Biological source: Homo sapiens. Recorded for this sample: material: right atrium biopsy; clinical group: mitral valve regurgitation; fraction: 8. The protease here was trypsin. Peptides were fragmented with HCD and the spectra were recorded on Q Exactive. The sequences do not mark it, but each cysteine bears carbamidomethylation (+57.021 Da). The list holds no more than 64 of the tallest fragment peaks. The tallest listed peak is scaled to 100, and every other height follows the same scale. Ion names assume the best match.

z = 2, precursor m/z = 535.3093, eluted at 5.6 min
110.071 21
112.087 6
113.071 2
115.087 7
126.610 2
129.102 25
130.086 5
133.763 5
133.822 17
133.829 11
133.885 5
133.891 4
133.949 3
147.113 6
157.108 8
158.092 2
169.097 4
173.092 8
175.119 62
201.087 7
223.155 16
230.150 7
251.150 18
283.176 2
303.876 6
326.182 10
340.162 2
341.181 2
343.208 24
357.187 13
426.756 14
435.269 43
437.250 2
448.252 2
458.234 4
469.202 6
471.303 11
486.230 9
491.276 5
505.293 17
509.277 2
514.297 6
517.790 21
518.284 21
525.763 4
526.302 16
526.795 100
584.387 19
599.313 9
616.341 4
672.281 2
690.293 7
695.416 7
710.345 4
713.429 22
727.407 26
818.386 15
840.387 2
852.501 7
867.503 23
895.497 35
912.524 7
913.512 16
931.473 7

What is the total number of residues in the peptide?
Residues: 9.

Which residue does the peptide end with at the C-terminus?
Arginine, written R.

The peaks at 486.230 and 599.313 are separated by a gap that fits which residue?
A residue mass of 113.084, that of leucine or isoleucine (L/I), matches the observed gap of 113.083.

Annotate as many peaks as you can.
y1 +R = 175.119; y3 +PA = 343.208; y4 +K = 471.303; y5 +L = 584.387; y6 +E = 713.429; y7 2+ +R = 435.269; b2 +AE = 201.087; b3 +R = 357.187; b4 +E = 486.230; b5 +L = 599.313; b6 +K = 727.407; b8 +PA = 895.497; b8 2+ = 448.252; y1-H2O = 157.108; y1-NH3 = 158.092; y3-NH3 = 326.182; y6-H2O = 695.416; y7-NH3 = 852.501; y7-NH3 2+ = 426.756; y8-NH3 2+ = 491.276; b3-NH3 = 340.162; b4-NH3 = 469.202; a2 = 173.092; a4 = 458.234; a8 = 867.503; parent-H2O 2+ = 526.302; parent-NH3 2+ = 526.795; int PA = 169.097; imm R-NH3 = 112.087

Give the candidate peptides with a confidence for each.
#1 AERELKPAR - 99%

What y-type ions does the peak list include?
y1, y3, y4, y5, y6 and y7.